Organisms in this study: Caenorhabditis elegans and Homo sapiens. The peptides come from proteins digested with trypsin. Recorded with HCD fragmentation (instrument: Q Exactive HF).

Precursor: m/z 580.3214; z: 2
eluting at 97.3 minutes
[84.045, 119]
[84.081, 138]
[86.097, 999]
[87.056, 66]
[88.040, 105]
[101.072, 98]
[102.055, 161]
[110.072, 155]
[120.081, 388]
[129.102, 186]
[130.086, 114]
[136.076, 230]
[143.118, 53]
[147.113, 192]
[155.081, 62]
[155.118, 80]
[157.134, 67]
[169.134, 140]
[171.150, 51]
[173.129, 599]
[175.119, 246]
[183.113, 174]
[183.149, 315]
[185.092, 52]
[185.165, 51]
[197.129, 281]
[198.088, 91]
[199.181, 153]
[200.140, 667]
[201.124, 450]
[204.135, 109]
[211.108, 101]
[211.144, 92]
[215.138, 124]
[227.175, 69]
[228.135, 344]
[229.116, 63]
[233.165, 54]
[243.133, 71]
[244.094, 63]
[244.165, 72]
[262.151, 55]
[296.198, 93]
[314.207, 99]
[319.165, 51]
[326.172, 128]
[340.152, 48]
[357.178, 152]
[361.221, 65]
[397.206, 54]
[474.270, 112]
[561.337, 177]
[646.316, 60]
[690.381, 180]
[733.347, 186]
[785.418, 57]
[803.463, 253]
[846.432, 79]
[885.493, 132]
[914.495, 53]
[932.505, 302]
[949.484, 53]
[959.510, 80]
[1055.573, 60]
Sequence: NLELETVVSR (confident)
PTMs: none; Formula: C49H86N14O18; Calculated mass: 1158.6245 Da; Intensity explained: 39%; Cleavages seen: 7 of 9; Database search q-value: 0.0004; Source protein: TPR_MLP1_2 domain-containing protein (npp-21, Q5WRT9); Taxon: Caenorhabditis elegans; Stretches of unproven order: N1-L2, T6-V7
Assigned peaks:
[84.045, 119] <immonium E-H2O>
[84.081, 138] <?>
[86.097, 999] <immonium L/I>
[87.056, 66] <a1>
[88.040, 105] <?>
[101.072, 98] <?>
[102.055, 161] <immonium E>
[110.072, 155] <?>
[120.081, 388] <?>
[129.102, 186] <?>
[130.086, 114] <?>
[136.076, 230] <?>
[143.118, 53] <?>
[147.113, 192] <?>
[155.081, 62] <?>
[155.118, 80] <?>
[157.134, 67] <?>
[169.134, 140] <?>
[171.150, 51] <?>
[173.129, 599] <?>
[175.119, 246] <y1>
[183.113, 174] <?>
[183.149, 315] <?>
[185.092, 52] <?>
[185.165, 51] <?>
[197.129, 281] <?>
[198.088, 91] <?>
[199.181, 153] <?>
[200.140, 667] <a2>
[201.124, 450] <?>
[204.135, 109] <?>
[211.108, 101] <b2-NH3>
[211.144, 92] <?>
[215.138, 124] <?>
[227.175, 69] <?>
[228.135, 344] <b2>
[229.116, 63] <?>
[233.165, 54] <?>
[243.133, 71] <?>
[244.094, 63] <?>
[244.165, 72] <?>
[262.151, 55] <y2>
[296.198, 93] <?>
[314.207, 99] <?>
[319.165, 51] <?>
[326.172, 128] <?>
[340.152, 48] <b3-NH3>
[357.178, 152] <b3>
[361.221, 65] <y3>
[397.206, 54] <?>
[474.270, 112] <?>
[561.337, 177] <y5>
[646.316, 60] <?>
[690.381, 180] <y6>
[733.347, 186] <?>
[785.418, 57] <?>
[803.463, 253] <y7>
[846.432, 79] <?>
[885.493, 132] <?>
[914.495, 53] <y8-H2O>
[932.505, 302] <y8>
[949.484, 53] <?>
[959.510, 80] <?>
[1055.573, 60] <?>